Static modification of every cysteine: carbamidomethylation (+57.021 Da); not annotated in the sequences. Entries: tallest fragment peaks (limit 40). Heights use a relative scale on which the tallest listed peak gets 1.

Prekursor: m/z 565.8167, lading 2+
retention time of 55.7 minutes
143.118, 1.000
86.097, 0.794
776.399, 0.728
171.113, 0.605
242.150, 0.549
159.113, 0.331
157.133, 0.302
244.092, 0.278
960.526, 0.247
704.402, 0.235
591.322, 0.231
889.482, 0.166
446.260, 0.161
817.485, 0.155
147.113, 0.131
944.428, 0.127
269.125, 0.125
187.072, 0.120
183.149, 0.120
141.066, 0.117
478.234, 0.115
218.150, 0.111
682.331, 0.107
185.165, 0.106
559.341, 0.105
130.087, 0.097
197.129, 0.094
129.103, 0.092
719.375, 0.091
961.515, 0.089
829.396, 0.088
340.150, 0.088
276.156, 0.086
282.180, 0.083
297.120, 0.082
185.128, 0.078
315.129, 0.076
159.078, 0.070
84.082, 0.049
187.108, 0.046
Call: GIALGCLGLEK (almost certain, 99%)
Mods: only the fixed ones
Precursor mass error: +2.0 ppm
Explained intensity: 64%
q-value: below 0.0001
Observed mass: 1129.619 Da
Order not fixed by the main ion series: G1-I2, G8-L9
Annotated peaks: 143.118 -> a2; 86.097 -> imm L/I; 776.399 -> y7; 171.113 -> b2; 242.150 -> b3; 157.133 -> IA-CO internal; 960.526 -> y9; 889.482 -> y8; 446.260 -> y4; 147.113 -> y1; 559.341 -> y5; 130.087 -> y1-NH3; 129.103 -> y1-H2O; 719.375 -> y6; 276.156 -> y2; 185.128 -> IA internal; 84.082 -> imm K-NH3
Apparently also in the isolation window: ADGALLLMEAK (2+, m/z 566.31): 187.072 -> b2; 218.150 -> y2; 244.092 -> b3; 315.129 -> b4; 478.234 -> y4; 591.322 -> y5; 704.402 -> y6; 817.485 -> y7

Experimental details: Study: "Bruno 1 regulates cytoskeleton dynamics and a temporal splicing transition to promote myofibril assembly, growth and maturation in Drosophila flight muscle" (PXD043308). The biological material was derived from Drosophila melanogaster. Experimental condition: material: flight muscle. Cleavage enzyme: trypsin. Mass spectrometer Q Exactive HF, fragmentation HCD.